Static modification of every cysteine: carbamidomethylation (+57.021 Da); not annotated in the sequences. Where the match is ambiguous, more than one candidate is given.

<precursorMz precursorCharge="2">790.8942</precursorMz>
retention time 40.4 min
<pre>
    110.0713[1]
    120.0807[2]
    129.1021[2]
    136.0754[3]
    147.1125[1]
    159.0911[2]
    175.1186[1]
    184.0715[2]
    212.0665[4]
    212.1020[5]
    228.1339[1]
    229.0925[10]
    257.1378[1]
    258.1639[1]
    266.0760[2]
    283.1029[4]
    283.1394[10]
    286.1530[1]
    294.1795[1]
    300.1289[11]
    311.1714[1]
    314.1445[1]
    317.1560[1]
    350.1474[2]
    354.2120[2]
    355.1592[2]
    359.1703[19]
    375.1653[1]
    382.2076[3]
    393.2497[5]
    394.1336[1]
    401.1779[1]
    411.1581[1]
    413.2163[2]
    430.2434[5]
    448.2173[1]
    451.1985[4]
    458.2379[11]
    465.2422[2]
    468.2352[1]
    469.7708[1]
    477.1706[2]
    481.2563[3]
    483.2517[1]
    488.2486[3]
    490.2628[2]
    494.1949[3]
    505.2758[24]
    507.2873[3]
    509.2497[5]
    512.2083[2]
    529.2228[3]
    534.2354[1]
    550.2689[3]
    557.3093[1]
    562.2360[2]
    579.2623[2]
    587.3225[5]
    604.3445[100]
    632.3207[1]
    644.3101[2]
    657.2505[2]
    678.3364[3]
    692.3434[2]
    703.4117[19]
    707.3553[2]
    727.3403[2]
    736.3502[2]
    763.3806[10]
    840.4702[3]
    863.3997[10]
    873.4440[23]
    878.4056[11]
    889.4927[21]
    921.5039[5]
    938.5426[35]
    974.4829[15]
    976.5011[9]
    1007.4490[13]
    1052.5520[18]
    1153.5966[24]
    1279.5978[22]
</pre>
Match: NNAQTYWVPNFVK
Reliability: 0.99
PTMs: none
Theoretical neutral mass: 1579.7783 Da
Precursor error: -2.8 ppm
Share of listed intensity explained: 51%
Bonds covered: 10 of 12
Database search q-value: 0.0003
Neutral mass: 1579.774 Da
Order not fixed by the main ion series: F11-V12
Marked peaks:
120.0807: imm(F)
129.1021: y1-18
136.0754: imm(Y)
147.1125: y1
159.0911: imm(W)
212.0665: b2-17
212.1020: int PN
229.0925: b2
283.1029: b3-17
286.1530: int WV
300.1289: b3
311.1714: int VPN
314.1445: int NAQ
350.1474: int YW
359.1703: int PNF
393.2497: y3
411.1581: b4-17
451.1985: int TYW
458.2379: int VPNF
490.2628: y4-17
507.2873: y4
512.2083: b5-17
587.3225: y5-17
604.3445: y5
632.3207: y10-18^2
703.4117: y6
889.4927: y7
1052.5520: y8
1153.5966: y9

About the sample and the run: The sample comes from Polytomella sp. SAG 198.80. The study asks which metabolic pathways let the non-photosynthetic green alga Polytomella sp. assimilate butyrate, a volatile fatty acid found in dark fermentation effluents. Cells were grown on acetate or butyrate at 1 gC/L, sampled in exponential phase and compared by label-free quantitative proteomics, with three biological replicates per carbon source. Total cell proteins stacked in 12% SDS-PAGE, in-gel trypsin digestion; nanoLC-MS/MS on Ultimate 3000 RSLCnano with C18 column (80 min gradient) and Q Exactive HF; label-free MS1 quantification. Experimental condition: strain: SAG 198.80; material: cells; medium: HBP medium with butyrate (1 gC/L); time: exponential growth phase. Proteins were cut into peptides with trypsin. For these measurements the instrument was Q Exactive HF.